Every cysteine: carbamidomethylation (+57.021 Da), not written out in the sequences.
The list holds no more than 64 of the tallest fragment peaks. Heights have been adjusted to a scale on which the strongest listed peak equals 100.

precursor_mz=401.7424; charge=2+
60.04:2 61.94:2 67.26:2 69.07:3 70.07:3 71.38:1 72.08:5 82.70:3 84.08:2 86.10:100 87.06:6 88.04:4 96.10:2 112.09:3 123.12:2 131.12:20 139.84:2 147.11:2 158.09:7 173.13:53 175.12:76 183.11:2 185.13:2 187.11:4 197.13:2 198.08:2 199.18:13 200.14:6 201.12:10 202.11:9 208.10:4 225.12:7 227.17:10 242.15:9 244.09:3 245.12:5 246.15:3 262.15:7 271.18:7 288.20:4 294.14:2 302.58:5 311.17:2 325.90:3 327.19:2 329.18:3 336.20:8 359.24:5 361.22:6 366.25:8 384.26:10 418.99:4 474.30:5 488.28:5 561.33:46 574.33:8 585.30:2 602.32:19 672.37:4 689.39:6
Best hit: LQSIVSR, tentative; or IQSLVSR, tentative
Matched peaks (top candidate):
m/z 86.10: immonium L/I
m/z 175.12: y_1
m/z 173.13: internal SI-CO
m/z 561.33: y_5
m/z 201.12: internal SI
m/z 242.15: b_2
m/z 336.20: y_6-H2O++
m/z 225.12: b_2-NH3
m/z 262.15: y_2
m/z 158.09: y_1-NH3
m/z 689.39: y_6
m/z 361.22: y_3
m/z 245.12: y_2-NH3
m/z 474.30: y_4
m/z 72.08: immonium V
m/z 672.37: y_6-NH3
m/z 187.11: internal VS
m/z 329.18: b_3
m/z 112.09: immonium R-NH3
m/z 60.04: immonium S
m/z 311.17: b_3-H2O
m/z 183.11: internal SI-H2O

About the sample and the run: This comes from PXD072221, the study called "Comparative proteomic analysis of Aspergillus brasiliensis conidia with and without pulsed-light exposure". The sample comes from Aspergillus brasiliensis CBS 101740. Recorded for this sample: strain: CBS 101740; material: conidia; treatment: untreated control; dose: 0 J/cm2. The proteins underwent trypsin digestion. Measurements were performed with Q Exactive HF as the instrument.